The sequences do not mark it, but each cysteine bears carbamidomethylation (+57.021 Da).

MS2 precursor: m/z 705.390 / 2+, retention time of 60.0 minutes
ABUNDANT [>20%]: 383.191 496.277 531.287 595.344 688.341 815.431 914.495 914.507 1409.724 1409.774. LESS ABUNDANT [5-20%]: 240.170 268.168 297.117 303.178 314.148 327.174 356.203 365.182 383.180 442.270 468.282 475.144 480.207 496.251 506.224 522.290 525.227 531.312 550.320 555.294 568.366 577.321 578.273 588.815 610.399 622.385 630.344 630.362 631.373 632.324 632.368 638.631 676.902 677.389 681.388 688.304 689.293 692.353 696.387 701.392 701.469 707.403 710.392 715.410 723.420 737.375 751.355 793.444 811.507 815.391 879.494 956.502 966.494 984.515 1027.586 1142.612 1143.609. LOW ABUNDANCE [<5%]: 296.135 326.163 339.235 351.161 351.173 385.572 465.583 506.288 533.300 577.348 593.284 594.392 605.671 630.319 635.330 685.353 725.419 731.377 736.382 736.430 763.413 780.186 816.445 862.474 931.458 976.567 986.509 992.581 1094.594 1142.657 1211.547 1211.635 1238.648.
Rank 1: GPLDLVNAVLDAGR
Match confidence: 0.99
PTMs: none
Chemical formula: C61H104N18O20
Share of listed intensity explained: 45%
Backbone bonds with an ion: 9 of 13
From protein: DNA gyrase subunit B (gyrB, B8GXQ0)
Residues: 720-733
Order not fixed by the main ion series: G1-L3, A12-R14
Fragment ions:
y3 303.178
y5 531.287
y6 630.362
y7 701.392
y8 815.431
y9 914.507
y10 1027.586
y11 1142.612
b3 268.168
b4 383.191
b5 496.277
b6 595.344
b9 879.494
b10 992.581
b4-H2O 365.182
b7-NH3 692.353
b9-NH3 862.474
a3 240.170
a5 468.282
p-H2O²⁺ 696.387
p 1409.774

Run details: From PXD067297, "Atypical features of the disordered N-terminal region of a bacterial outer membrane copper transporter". Sample from Caulobacter vibrioides NA1000. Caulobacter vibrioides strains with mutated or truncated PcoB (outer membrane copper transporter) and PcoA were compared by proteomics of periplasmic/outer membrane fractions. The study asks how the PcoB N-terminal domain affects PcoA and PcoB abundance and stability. Recorded for this sample: strain: NA1000; medium: PYE. The protein sample was treated with trypsin for digestion. Instrument for these spectra: timsTOF Pro.